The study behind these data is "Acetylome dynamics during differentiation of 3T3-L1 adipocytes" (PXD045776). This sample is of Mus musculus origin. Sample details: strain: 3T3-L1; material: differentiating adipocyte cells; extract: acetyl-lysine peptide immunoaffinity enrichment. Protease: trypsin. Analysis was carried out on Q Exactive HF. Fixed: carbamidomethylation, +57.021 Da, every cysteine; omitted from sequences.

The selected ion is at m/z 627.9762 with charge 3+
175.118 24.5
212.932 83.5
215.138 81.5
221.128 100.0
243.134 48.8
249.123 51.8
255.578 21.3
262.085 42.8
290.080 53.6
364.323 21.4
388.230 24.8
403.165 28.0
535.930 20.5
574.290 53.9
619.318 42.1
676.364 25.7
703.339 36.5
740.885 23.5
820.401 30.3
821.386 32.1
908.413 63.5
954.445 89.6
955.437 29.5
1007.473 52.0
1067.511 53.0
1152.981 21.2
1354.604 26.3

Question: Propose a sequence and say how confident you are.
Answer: IECEIK[Acetyl]INHEGEVNR
Probability: 99%

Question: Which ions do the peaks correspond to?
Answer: 175.118 y1; 215.138 a2; 243.134 b2; 262.085 int. EC-CO; 290.080 int. EC; 388.230 y3; 403.165 b3; 574.290 y5; 619.318 y10++; 703.339 y6; 820.401 y13++; 954.445 y8; 1067.511 y9

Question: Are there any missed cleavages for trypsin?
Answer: None present.

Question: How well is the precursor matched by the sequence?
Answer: The computed m/z is 627.9756; the error is therefore +0.9 ppm.